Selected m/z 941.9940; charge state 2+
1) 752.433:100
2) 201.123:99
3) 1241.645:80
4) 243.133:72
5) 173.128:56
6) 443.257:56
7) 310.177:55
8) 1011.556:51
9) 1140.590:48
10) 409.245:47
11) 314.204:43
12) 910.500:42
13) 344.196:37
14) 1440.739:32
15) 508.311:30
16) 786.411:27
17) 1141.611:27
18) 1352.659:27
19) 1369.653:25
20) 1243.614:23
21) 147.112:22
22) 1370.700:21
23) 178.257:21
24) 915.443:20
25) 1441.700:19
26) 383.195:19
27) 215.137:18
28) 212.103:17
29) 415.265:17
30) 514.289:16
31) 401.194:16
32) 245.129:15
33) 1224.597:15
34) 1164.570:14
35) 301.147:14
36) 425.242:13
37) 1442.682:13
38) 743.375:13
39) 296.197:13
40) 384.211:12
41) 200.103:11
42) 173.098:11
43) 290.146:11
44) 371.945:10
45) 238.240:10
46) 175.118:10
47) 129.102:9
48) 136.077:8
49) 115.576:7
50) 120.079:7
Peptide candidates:
  SILEAQTETGTPFVVYK [99%]
Modifications: none
Chemical formula: C86H135N19O28
Monoisotopic mass: 1881.9724 Da
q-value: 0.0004
Precursor neutral mass: 1881.973 Da
Stretches of unproven order: S1-I2, G10-T11, P12-F13
Peak annotations:
| m/z | ion |
|---|---|
| 120.08 | imm. F |
| 129.10 | y1-H2O |
| 136.08 | imm. Y |
| 147.11 | y1 |
| 173.13 | a2 |
| 200.10 | int(AQ) |
| 201.12 | b2 |
| 215.14 | int(LE-CO) |
| 243.13 | int(LE) |
| 245.13 | int(PF) |
| 296.20 | b3-H2O |
| 310.18 | y2 |
| 314.20 | b3 |
| 344.20 | int(PFV) |
| 409.25 | y3 |
| 425.24 | b4-H2O |
| 443.26 | b4 |
| 508.31 | y4 |
| 514.29 | b5 |
| 752.43 | y6 |
| 910.50 | y8 |
| 1011.56 | y9 |
| 1140.59 | y10 |
| 1224.60 | y11-NH3 |
| 1241.65 | y11 |
| 1352.66 | y12-NH3 |
| 1440.74 | y13 |

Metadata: Conditions of this sample: organism: Saccharomyces cerevisiae. The digest was prepared with trypsin. Fragmentation was done with HCD.